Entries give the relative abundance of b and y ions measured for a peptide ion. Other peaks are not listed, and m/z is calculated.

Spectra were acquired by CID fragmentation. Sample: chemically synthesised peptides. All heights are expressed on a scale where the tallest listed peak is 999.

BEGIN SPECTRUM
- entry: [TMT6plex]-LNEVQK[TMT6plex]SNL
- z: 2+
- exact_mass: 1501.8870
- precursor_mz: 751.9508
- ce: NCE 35
m/z|I|Annotation
1257.757|10|b7
1160.647|210|y8
1046.604|70|y7
917.562|220|y6
818.493|160|y5
813.467|130|b5
690.435|140|y4
686.403|999|b8++
685.408|210|b4
629.382|460|b7++
586.340|589|b3
523.806|20|y7++
457.297|80|b2
343.254|110|b1
END SPECTRUM

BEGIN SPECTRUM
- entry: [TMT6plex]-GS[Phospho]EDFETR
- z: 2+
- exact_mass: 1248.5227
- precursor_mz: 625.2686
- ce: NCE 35
m/z|I|Annotation
1075.418|100|b7
974.371|490|b6
963.346|30|y7
845.328|140|b5
796.347|310|y6
698.260|649|b4
667.305|170|y5
583.233|330|b3
552.278|999|y4
482.176|140|y7++
454.190|130|b2
405.209|90|y3
398.677|30|y6++
334.156|40|y5++
287.192|60|b1
276.167|609|y2
175.119|40|y1
END SPECTRUM

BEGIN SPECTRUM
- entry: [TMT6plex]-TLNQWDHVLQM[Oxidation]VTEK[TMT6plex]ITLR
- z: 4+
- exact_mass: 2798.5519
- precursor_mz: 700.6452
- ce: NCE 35
m/z|I|Annotation
988.635|263|y6
987.510|473|b6
970.991|105|b14++
964.545|210|y14++
907.032|210|y13++
875.821|210|b18+++
872.483|158|b5
859.593|105|y5
855.945|53|b12++
838.503|368|y12++
823.788|53|y18+++
806.411|421|b11++
804.443|105|b16+++
788.968|841|y11++
766.749|105|b15+++
732.893|315|b10++
686.403|421|b4
668.864|315|b9++
643.366|105|y14+++
612.322|473|b8++
605.024|473|y13+++
594.879|158|y8++
562.788|999|b7++
558.345|105|b3
545.345|105|y7++
494.821|53|y6++
444.302|53|b2
430.300|105|y5++
END SPECTRUM

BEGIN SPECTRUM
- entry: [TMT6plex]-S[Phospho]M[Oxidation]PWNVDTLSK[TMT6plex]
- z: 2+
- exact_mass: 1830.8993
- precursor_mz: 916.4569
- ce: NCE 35
m/z|I|Annotation
1456.638|43|b10
1435.745|204|y10
1369.606|32|b9
1288.710|580|y9
1256.522|11|b8
1191.657|32|y8
1155.474|333|b7
1040.447|118|b6
1005.578|150|y7
941.379|86|b5
891.535|193|y6
827.336|311|b4
792.466|344|y5
718.376|54|y10++
677.440|999|y4
644.859|32|y9++
641.257|64|b3
576.392|129|y3
544.204|204|b2
503.293|129|y7++
463.308|236|y2
446.271|880|y6++
397.169|355|b1
396.737|11|y5++
376.276|505|y1
END SPECTRUM

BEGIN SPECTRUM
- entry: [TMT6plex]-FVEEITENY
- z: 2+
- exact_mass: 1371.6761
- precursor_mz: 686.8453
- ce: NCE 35
m/z|I|Annotation
1191.609|60|b8
1077.567|519|b7
948.524|430|b6
897.384|20|y7
847.476|999|b5
768.341|30|y6
734.392|160|b4
639.298|40|y5
605.350|160|b3
526.214|220|y4
476.307|50|b2
425.167|50|y3
377.239|20|b1
296.124|200|y2
END SPECTRUM

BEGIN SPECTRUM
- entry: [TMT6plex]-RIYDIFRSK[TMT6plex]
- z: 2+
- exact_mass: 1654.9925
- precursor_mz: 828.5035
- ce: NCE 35
m/z|I|Annotation
1280.731|10|b8
1270.736|90|y8
1193.699|40|b7
1157.652|40|y7
1037.598|10|b6
994.588|40|y6
890.530|30|b5
879.561|969|y5
777.446|999|b4
766.477|50|y4
662.419|50|b3
640.869|30|b8++
619.409|20|y3
597.353|30|b7++
499.355|10|b2
463.308|60|y2
386.271|50|b1
376.276|50|y1
END SPECTRUM

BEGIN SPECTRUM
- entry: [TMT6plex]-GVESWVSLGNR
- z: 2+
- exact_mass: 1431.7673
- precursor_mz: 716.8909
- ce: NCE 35
m/z|I|Annotation
1258.663|380|b10
1146.590|180|y10
1144.620|190|b9
1087.599|200|b8
1047.522|519|y9
974.514|480|b7
918.479|999|y8
887.482|849|b6
831.447|230|y7
788.414|669|b5
645.368|360|y6
602.335|400|b4
573.799|40|y10++
546.299|380|y5
515.303|829|b3
459.267|140|y4
416.227|20|y7++
386.260|330|b2
346.183|70|y3
289.162|30|y2
287.192|270|b1
273.653|10|y5++
END SPECTRUM

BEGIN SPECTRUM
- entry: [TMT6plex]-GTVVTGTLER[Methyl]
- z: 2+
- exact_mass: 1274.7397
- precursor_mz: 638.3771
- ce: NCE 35
m/z|I|Annotation
1087.620|999|b9
989.563|180|y9
958.577|260|b8
888.515|270|y8
845.493|370|b7
789.446|420|y7
744.445|140|b6
690.378|360|y6
687.424|290|b5
589.330|180|y5
586.376|569|b4
532.309|30|y4
487.308|430|b3
431.261|40|y3
388.239|240|b2
318.177|10|y2
287.192|110|b1
189.135|170|y1
END SPECTRUM

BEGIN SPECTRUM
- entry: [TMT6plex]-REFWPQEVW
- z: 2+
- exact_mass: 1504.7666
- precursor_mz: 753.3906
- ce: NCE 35
m/z|I|Annotation
1301.684|40|b8
1202.616|70|b7
1073.573|30|b6
848.462|200|b4
844.399|30|y6
662.382|50|b3
658.320|90|y5
651.346|729|b8++
601.811|999|b7++
537.290|120|b6++
515.314|20|b2
473.261|20|b5++
424.734|10|b4++
386.271|20|b1
304.166|10|y2
END SPECTRUM

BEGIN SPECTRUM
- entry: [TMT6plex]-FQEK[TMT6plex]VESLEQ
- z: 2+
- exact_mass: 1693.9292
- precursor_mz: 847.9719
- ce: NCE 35
m/z|I|Annotation
1548.867|10|b9
1419.825|10|b8
1318.705|20|y9
1306.741|10|b7
1219.709|30|b6
1190.647|20|y8
1090.666|20|b5
1061.604|50|y7
991.598|30|b4
774.937|999|b9++
710.416|300|b8++
653.874|230|b7++
634.340|50|b3
610.358|330|b6++
545.837|80|b5++
505.297|20|b2
377.239|30|b1
END SPECTRUM

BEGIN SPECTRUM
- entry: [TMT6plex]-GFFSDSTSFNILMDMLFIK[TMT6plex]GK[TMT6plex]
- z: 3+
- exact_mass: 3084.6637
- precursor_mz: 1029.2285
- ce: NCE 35
m/z|I|Annotation
1922.887|72|b15
1881.111|12|y12
1791.846|180|b14
1767.068|12|y11
1676.819|60|b13
1653.984|96|y10
1545.779|72|b12
1540.900|193|y9
1432.695|229|b11
1409.859|301|y8
1400.247|60|y20++
1355.705|180|b20++
1327.194|939|b19++
1326.713|108|y19++
1319.611|253|b10
1294.832|193|y7
1253.178|253|y18++
1209.662|108|y17++
1205.568|132|b9
1163.792|313|y6
1152.149|987|y16++
1108.633|72|y15++
1058.499|361|b8
1050.708|518|y5
1014.593|349|y13++
971.467|385|b7
941.059|132|y12++
903.639|578|y4
884.037|96|y11++
870.419|229|b6
827.495|217|y10++
790.555|939|y3
783.387|842|b5
770.953|180|y9++
705.433|156|y8++
668.361|193|b4
647.920|999|y7++
582.399|169|y6++
581.328|169|b3
525.857|108|y5++
452.323|36|y4++
434.260|229|b2
433.297|373|y2
395.781|60|y3++
376.276|349|y1
END SPECTRUM

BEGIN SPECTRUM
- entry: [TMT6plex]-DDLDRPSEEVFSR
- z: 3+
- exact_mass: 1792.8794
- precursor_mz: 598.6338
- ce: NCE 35
m/z|I|Annotation
950.458|410|y8
853.405|90|y7
844.436|10|b5
810.391|280|b12++
766.373|240|y6
725.352|320|y12++
693.341|320|b10++
688.335|519|b4
667.839|999|y11++
643.807|460|b9++
637.330|160|y5
611.297|20|y10++
579.285|160|b8++
573.308|150|b3
553.783|589|y9++
514.764|10|b7++
508.288|180|y4
475.733|80|y8++
460.224|569|b2
422.722|410|b5++
409.219|150|y3
345.197|110|b1
262.151|20|y2
175.119|20|y1
END SPECTRUM

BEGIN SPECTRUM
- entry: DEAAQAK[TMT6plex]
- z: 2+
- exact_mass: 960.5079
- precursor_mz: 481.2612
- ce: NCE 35
m/z|I|Annotation
717.446|100|y5
646.409|270|y4
586.247|569|b6
575.371|859|y3
515.210|490|b5
447.313|999|y2
423.748|30|y6++
387.151|799|b4
376.276|909|y1
359.226|310|y5++
323.708|90|y4++
316.114|370|b3
245.077|200|b2
END SPECTRUM